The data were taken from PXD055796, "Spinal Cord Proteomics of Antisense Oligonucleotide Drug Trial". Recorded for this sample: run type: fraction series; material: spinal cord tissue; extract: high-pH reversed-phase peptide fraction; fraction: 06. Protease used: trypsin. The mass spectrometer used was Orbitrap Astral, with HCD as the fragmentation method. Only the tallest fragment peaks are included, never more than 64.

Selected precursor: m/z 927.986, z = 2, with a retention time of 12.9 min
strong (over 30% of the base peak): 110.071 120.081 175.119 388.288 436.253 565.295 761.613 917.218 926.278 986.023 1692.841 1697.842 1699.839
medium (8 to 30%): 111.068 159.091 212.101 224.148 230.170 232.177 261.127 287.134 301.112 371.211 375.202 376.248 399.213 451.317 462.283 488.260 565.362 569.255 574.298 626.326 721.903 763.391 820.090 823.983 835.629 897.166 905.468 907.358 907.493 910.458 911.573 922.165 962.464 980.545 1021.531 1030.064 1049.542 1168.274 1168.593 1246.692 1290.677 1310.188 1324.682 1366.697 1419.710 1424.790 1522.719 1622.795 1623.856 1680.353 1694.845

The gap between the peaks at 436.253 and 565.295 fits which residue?
Peak-to-peak difference 129.042; matches glutamate (E), residue mass 129.043.

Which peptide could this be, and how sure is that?
1. [+304.2071]-MEQISQFLQAAER - 99%

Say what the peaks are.
120.081  imm. F
175.119  y1
287.134  y2-17
375.202  y3
436.253  b1
565.295  b2
574.298  y5
1021.531  b6
1049.542  y9
1168.593  b7
1290.677  y11
1419.710  y12

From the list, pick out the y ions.
y1, y3, y5, y9, y11 and y12.